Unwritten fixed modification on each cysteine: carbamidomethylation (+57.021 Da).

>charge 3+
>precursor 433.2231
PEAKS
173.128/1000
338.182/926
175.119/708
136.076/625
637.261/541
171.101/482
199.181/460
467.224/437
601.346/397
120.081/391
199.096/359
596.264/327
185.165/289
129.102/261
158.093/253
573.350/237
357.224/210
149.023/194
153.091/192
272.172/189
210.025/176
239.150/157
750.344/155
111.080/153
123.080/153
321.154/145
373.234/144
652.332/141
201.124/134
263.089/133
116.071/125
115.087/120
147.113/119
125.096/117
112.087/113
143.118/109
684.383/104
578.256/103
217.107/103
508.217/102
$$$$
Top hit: TVRPFTEEYR
Conf.: secure, 99%
Modifications: none; Formula: C58H88N16O18; Calculated monoisotopic mass: 1296.6463 Da; Precursor mass error: +0.9 ppm; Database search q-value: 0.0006; Measured neutral mass: 1296.647 Da
Ions assigned:
a2 173.128
y2 338.182
y1 175.119
imm(Y) 136.076
y3 467.224
b5 601.346
imm(F) 120.081
y4 596.264
y1-NH3 158.093
a5 573.350
b3 357.224
y2-NH3 321.154
b2 201.124
imm(R-NH3) 112.087
b6-H2O 684.383
y4-H2O 578.256

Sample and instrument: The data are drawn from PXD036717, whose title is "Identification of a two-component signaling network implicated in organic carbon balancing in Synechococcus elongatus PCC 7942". Species: Synechococcus elongatus PCC 7942 = FACHB-805. The study looks for two-component signaling proteins in Synechococcus elongatus PCC 7942 that may sense sugar or energy status, using a strain engineered to export sucrose (CscB-SPS). Proximity labeling with APEX2 fused to RpaA, CikB, ManS or NblS mapped the protein interactors of each factor against the parent strain without the fusion. The runs here are combined search outputs for each bait-versus-control comparison. The sample: strain: PCC 7942; material: cells; genotype: sucrose export strain (CscB-SPS); extract: streptavidin-enriched biotinylated proteins; comparison: NblS-APEX2 bait versus parent strain without fusion. Digestion protease: trypsin. Instrument used: Q Exactive. Charge deconvolution was applied to those fragments whose charge was readable.